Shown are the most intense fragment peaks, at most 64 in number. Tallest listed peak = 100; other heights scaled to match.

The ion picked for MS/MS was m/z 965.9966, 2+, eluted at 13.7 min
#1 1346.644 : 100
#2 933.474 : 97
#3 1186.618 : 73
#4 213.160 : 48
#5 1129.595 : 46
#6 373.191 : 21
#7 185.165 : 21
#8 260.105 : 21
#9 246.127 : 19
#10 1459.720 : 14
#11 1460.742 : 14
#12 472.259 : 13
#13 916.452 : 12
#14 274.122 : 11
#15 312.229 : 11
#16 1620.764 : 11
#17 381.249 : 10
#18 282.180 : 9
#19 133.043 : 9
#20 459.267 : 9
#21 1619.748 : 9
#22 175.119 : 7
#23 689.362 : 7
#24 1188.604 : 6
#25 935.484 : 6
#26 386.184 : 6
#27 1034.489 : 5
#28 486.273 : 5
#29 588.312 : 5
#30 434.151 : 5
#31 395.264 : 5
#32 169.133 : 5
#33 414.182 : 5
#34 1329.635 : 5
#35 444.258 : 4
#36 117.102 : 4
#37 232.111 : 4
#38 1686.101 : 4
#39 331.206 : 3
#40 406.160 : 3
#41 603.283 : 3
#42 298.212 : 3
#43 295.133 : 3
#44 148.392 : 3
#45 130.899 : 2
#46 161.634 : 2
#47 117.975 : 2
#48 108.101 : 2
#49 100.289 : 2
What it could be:
1) VLVC[Carbamidomethyl]IC[Carbamidomethyl]GPVPFTEQGVR (almost certain, 99%)
Modifications: carbamidomethylation on C4 and carbamidomethylation on C6
Calculated monoisotopic mass: 1929.9805 Da
Mass error: -0.9 ppm
Backbone bonds with an ion: 13 of 16
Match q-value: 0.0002
Neutral mass: 1929.979 Da
Stretches of unproven order: P8-V9, P10-F11, G15-V16
Fragment matches:
  133.04 imm. C(cam)
  175.12 y1
  185.17 a2
  213.16 b2
  232.11 int. VC[Carbamidomethyl]-CO
  246.13 int. C[Carbamidomethyl]I-CO
  260.11 int. VC[Carbamidomethyl]
  274.12 int. C[Carbamidomethyl]I
  312.23 b3
  331.21 y3
  373.19 int. LVC[Carbamidomethyl]
  414.18 int. C[Carbamidomethyl]GPV
  434.15 int. C[Carbamidomethyl]IC[Carbamidomethyl]
  459.27 y4
  472.26 b4
  486.27 int. LVC[Carbamidomethyl]I
  588.31 y5
  689.36 y6
  916.45 y16++
  933.47 y8
  1129.60 y10
  1186.62 y11
  1329.64 y12-NH3
  1346.64 y12
  1459.72 y13
  1619.75 y14
  1620.76 y14 M+1

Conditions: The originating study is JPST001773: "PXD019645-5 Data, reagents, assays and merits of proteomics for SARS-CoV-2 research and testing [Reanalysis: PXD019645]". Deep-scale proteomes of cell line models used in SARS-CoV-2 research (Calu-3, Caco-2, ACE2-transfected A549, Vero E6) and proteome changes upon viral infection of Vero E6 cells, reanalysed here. The protein sample was treated with trypsin for digestion. MS instrument: Orbitrap Fusion Lumos.